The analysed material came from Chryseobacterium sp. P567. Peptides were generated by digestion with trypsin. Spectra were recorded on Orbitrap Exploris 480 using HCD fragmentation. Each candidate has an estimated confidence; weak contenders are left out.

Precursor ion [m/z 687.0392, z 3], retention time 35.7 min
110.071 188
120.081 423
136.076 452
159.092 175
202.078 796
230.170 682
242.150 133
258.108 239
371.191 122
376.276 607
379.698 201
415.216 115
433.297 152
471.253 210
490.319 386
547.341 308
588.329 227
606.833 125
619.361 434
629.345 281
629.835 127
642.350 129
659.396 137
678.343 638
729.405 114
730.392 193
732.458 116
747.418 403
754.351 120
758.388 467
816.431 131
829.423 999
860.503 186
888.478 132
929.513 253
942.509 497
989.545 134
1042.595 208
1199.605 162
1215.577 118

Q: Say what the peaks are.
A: 376.276 (y1) | 490.319 (y2) | 619.361 (y3) | 747.418 (y4) | 860.503 (y5) | 989.545 (y6) | 629.345 (b4) | 758.388 (b5) | 829.423 (b6) | 942.509 (b7) | 1199.605 (b9) | 729.405 (y4-18) | 730.392 (y4-17) | 242.150 (int IQ) | 258.108 (int QE) | 371.191 (int IQE) | 230.170 (intact tag)

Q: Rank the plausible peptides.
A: [TMT6plex]-VDANEAIQEIQENK[TMT6plex]
Est. probability: 99%

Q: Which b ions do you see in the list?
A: b4, b5, b6, b7 and b9.

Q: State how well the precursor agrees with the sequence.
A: The mass error is -2.0 ppm, as the calculated m/z is 687.0406.

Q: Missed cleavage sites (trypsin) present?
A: No missed sites.

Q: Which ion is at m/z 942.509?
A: The peak at m/z 942.509 comes from b7, that is, the first 7 residues (VDANEAI), charge 1+.